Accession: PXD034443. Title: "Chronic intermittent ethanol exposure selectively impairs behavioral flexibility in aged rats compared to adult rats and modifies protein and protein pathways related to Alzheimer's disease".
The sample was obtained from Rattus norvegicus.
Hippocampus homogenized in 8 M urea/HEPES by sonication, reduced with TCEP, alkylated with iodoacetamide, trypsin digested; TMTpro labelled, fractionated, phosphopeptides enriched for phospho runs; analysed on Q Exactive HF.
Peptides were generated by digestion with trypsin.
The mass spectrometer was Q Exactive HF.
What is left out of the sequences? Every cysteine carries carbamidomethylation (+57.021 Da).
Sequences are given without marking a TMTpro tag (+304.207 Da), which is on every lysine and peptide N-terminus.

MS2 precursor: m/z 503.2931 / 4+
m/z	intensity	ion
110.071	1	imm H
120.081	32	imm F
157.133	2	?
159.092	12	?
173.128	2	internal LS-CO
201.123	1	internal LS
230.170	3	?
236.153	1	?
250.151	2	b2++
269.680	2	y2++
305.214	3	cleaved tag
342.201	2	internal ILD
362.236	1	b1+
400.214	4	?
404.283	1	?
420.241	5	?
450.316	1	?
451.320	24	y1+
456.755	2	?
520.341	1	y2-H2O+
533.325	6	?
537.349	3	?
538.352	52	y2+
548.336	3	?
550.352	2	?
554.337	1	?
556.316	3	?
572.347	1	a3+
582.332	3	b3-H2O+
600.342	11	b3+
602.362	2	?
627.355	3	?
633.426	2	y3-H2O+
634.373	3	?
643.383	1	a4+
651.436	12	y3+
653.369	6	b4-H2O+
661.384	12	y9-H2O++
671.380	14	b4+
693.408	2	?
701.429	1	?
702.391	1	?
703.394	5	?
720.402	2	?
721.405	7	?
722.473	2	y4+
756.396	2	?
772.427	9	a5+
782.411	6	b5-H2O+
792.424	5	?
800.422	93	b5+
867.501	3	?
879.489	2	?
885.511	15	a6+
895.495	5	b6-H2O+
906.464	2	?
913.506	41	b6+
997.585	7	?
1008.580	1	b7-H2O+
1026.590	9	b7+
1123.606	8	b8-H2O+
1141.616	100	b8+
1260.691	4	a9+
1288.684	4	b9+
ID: GHTAEILDFALSK 99%
Modified residues: only the fixed ones; Precursor mass error: -0.5 ppm; Backbone bonds with an ion: 12 of 12; Protein's organism: Rattus norvegicus; Order not shown by the fragments: none